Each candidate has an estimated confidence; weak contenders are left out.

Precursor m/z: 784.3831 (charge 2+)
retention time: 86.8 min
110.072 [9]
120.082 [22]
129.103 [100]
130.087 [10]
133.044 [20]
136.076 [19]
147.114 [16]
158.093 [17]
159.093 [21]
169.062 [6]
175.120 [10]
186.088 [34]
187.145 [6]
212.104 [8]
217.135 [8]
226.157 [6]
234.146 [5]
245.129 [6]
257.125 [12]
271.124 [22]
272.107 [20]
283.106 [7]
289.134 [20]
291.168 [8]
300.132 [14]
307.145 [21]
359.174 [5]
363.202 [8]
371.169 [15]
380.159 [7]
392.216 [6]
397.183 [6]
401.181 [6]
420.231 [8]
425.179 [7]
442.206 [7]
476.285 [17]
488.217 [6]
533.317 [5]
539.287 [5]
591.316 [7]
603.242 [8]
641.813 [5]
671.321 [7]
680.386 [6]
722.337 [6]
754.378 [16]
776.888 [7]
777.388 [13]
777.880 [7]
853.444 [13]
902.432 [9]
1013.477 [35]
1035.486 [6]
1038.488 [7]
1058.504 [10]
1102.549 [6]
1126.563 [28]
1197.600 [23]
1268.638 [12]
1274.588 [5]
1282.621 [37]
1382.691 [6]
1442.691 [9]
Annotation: y1+ +R = 175.120, y3+ +TS = 363.202, y4+ +I = 476.285, y5+ +D = 591.316, y6+ +Y = 754.378, y7+ +V = 853.444, y8+ +C[Carbamidomethyl] = 1013.477, y9+ +L = 1126.563, y10+ +A = 1197.600, y11+ +A = 1268.638, y12+ +N = 1382.691, b2+ +NA = 186.088, b3+ +N = 300.132, b4+ +A = 371.169, b5+ +A = 442.206, y2-NH3+ = 245.129, b2-NH3+ = 169.062, b3-NH3+ = 283.106, b5-NH3+ = 425.179, a2+ = 158.093, int. ANA = 257.125, immonium C(cam) = 133.044, immonium Y = 136.076
Peptide matches:
- NANAALC[Carbamidomethyl]VYDITSR (99%)
Intensity explained: 40%; Backbone bonds with an ion: 11 of 13; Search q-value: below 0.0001; Source protein: Rab family GTPase (YPT52, A0A1D8PFT9); Species: Candida albicans; Measured neutral mass: 1566.752 Da

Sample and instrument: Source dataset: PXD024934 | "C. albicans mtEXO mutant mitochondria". Origin (species): Candida albicans. Sample details: material: isolated mitochondria; extract: FASP trypsin digest. The enzyme used for digestion was trypsin. The instrument in this experiment was LTQ Orbitrap Elite; ions were fragmented by HCD.